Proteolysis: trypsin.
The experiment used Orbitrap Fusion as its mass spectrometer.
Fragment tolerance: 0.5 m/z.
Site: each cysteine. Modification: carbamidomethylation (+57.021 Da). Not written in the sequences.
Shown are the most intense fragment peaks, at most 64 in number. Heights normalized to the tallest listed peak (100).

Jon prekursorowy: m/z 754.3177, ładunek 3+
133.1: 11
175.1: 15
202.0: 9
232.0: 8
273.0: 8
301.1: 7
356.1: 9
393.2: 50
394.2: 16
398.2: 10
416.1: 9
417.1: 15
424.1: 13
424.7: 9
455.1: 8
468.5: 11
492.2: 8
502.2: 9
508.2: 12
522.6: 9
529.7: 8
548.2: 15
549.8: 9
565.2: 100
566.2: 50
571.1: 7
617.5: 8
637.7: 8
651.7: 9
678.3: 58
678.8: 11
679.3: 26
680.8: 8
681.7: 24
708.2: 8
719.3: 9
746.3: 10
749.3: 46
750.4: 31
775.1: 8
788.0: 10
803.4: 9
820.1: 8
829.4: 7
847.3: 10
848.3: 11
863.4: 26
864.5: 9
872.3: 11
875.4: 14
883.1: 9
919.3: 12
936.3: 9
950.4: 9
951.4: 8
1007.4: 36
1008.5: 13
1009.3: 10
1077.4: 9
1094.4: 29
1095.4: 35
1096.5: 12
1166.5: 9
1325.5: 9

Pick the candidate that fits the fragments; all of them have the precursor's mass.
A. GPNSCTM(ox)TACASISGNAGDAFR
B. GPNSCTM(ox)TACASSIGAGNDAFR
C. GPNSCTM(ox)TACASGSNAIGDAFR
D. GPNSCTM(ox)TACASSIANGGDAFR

C, peptide GPNSCTM(ox)TACASGSNAIGDAFR. Matched b and y ions: 14 for A, 14 for B, 16 for C and 13 for D.

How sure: 0.99
Explained peaks:
175.1 → y1
393.2 → y3
508.2 → y4
565.2 → y5
678.3 → y6
749.3 → y7
863.4 → y8
950.4 → y9
1007.4 → y10
1094.4 → y11
1325.5 → y13
356.1 → b4
936.3 → b9
1077.4 → y11-NH3
746.3 → b7-H2O
847.3 → b8-H2O
848.3 → b8-NH3
919.3 → b9-NH3
548.2 → y5-NH3 or y11++
394.2 → y3 isotope
566.2 → y5 isotope
864.5 → y8 isotope
1008.5 → y10 isotope